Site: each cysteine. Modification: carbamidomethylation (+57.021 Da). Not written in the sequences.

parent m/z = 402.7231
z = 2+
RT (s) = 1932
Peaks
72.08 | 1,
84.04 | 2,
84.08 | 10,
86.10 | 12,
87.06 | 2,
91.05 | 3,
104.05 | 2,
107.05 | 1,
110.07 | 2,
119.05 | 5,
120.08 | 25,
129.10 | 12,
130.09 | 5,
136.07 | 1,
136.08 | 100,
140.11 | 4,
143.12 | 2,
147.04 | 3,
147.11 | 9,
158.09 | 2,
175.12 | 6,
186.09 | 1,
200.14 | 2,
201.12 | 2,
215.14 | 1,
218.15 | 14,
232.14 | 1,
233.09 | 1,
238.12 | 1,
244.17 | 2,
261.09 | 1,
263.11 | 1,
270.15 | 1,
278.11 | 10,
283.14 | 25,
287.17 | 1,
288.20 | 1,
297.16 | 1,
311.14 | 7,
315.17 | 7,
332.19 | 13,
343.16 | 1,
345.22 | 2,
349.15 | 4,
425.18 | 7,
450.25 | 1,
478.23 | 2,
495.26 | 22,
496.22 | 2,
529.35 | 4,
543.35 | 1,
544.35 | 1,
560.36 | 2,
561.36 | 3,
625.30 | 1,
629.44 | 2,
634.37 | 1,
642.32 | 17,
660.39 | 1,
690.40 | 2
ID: SGMK(prop)IGR 0.40 or something else 0.60
Precursor neutral mass: 803.432 Da
Peak identities:
175.12  y1
232.14  y2
345.22  y3
529.35  y4
660.39  y5
158.09  y1-NH3
86.10  L/I immonium
104.05  M immonium

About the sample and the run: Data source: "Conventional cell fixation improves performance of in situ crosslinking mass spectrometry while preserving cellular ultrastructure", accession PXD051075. The study's record names Escherichia coli and Homo sapiens. Experimental condition: strain: A549; material: cells; treatment: 4% formaldehyde fixation; dose: 1 mM labeling reagent; time: 30 min labeling; medium: Ham's F-12K with 10% FBS. Digestion enzyme: trypsin. Instrument and fragmentation method: Orbitrap Eclipse, HCD.